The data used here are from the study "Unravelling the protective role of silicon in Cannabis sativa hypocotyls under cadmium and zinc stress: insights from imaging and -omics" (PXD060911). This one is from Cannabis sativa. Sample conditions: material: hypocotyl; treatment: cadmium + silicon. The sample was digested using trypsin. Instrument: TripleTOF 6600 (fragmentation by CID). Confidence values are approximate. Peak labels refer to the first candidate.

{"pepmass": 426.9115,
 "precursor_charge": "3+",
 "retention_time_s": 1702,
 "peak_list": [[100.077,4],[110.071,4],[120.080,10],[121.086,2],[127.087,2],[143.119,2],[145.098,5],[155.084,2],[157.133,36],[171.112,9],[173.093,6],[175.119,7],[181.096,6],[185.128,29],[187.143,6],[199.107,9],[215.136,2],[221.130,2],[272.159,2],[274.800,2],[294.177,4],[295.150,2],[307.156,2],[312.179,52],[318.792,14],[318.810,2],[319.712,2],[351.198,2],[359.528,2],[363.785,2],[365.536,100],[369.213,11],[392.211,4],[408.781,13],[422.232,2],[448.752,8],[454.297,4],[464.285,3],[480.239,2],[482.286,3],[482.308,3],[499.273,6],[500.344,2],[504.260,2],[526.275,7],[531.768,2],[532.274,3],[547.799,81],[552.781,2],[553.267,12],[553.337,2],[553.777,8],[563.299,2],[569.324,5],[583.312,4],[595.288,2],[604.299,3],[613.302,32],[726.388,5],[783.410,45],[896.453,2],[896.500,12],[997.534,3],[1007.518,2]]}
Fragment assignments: 365.536 (y10+++), 547.799 (y10++), 312.179 (y2), 783.410 (y7), 157.133 (a2), 613.302 (y5), 185.128 (b2), 896.500 (y8), 369.213 (PTIG internal), 199.107 (PT internal), 171.112 (IG internal), 448.752 (y8++), 175.119 (y1), 526.275 (y4), 499.273 (y9++), 181.096 (PT-H2O internal), 726.388 (y6), 583.312 (y11++), 392.211 (y7++), 110.071 (H immonium), 997.534 (y9), 295.150 (y2-NH3), 307.156 (y5++), 143.119 (IG-CO internal), 553.337 (b6), 595.288 (y5-H2O), 272.159 (TIG internal)
ID: LAPTIGISVDHR (0.99)
Calculated monoisotopic mass: 1277.7092 Da
Mass error: +2.7 ppm
Matched intensity: 77%
Bonds covered: 10 of 11
Neutral mass: 1277.713 Da